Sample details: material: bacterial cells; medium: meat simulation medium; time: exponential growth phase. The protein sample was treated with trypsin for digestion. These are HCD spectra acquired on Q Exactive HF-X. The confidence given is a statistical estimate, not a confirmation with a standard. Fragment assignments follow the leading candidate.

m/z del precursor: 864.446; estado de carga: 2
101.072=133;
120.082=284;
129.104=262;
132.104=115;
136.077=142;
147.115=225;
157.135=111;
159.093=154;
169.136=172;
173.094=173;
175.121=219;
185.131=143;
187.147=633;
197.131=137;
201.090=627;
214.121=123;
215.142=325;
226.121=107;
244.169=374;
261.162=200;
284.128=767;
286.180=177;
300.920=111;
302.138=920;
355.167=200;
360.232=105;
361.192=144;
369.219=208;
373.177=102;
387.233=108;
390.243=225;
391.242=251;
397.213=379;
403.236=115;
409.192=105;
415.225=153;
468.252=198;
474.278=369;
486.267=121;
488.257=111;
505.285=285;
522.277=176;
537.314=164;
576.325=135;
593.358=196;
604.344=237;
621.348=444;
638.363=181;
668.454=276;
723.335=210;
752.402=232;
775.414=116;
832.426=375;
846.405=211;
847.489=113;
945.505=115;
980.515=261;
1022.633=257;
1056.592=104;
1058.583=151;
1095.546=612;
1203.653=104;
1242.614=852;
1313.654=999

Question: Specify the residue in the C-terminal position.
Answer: It is lysine (K).

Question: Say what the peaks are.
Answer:
147.115,y1
390.243,y4
537.314,y5
638.363,y6
752.402,y7
980.515,y9
1095.546,y10
1242.614,y11
1313.654,y12
201.090,b2
302.138,b3
415.225,b4
486.267,b5
129.104,y1-H2O
284.128,b3-H2O
397.213,b4-H2O
468.252,b5-H2O
173.094,a2
157.135,internal IA-CO
185.131,internal IA
187.147,internal TI-CO
197.131,internal TI-H2O
215.142,internal TI
286.180,internal TIA
120.082,F immonium

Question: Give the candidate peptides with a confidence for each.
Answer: AETIAFDDLNTFGSVK (90%)

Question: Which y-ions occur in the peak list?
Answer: y1, y4, y5, y6, y7, y9, y10, y11 and y12.

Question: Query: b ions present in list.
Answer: b2, b3, b4 and b5.